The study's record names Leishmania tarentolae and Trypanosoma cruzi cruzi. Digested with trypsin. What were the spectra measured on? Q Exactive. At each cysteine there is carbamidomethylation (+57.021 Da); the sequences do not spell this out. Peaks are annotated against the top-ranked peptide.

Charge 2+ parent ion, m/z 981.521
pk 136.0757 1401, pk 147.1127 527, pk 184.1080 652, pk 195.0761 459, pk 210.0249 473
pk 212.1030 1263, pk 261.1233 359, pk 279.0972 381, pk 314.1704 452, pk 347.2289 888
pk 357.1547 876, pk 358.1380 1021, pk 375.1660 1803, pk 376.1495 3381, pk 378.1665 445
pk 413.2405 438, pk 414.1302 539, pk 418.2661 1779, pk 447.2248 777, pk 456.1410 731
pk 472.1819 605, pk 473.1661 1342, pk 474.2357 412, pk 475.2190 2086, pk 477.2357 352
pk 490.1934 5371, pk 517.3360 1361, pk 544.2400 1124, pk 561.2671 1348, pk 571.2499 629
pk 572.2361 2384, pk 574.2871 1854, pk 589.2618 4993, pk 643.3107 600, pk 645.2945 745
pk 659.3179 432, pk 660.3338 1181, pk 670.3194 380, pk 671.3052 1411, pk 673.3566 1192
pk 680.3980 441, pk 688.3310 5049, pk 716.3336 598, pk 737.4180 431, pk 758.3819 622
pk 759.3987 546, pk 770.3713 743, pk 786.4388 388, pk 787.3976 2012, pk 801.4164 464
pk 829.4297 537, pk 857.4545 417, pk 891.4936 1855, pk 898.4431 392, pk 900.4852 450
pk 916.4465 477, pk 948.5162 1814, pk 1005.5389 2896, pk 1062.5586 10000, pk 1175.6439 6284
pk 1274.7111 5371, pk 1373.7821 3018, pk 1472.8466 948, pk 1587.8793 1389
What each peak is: y1 +K = 147.1127; y3 +SI = 347.2289; y4 +A = 418.2661; y5 +V = 517.3360; y6 +Y = 680.3980; y7 +G = 737.4180; y9 +PG = 891.4936; y10 +G = 948.5162; y11 +G = 1005.5389; y12 +G = 1062.5586; y13 +I = 1175.6439; y14 +V = 1274.7111; y15 +V = 1373.7821; y16 +V = 1472.8466; y17 +D = 1587.8793; b2 +NP = 212.1030; b3 +Y = 375.1660; b4 +D = 490.1934; b5 +V = 589.2618; b6 +V = 688.3310; b7 +V = 787.3976; b8 +I = 900.4852; b2-NH3 = 195.0761; b3-H2O = 357.1547; b3-NH3 = 358.1380; b4-H2O = 472.1819; b4-NH3 = 473.1661; b5-H2O = 571.2499; b5-NH3 = 572.2361; b6-H2O = 670.3194; b6-NH3 = 671.3052; b7-NH3 = 770.3713; a2 = 184.1080; a5 = 561.2671; a6 = 660.3338; a7 = 759.3987; int(PY) = 261.1233; int(YD) = 279.0972; int(DVV) = 314.1704; int(PYD) = 376.1495; int(YDV) = 378.1665; int(DVVV) = 413.2405; int(PGGYV) = 474.2357; int(PYDV) = 475.2190; int(YDVV) = 477.2357; int(PYDVV) = 574.2871; int(PYDVVV) = 673.3566; immonium Y = 136.0757
Plausible peptides: {"NPYDVVVIGGGPGGYVASIK": "99%"}
PTMs: none
Formula: C90H140N22O27
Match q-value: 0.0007
Observed mass: 1961.027 Da
Specificity: one end was not made by the enzyme
Stretches of unproven order: N1-P2, P12-G13, S18-I19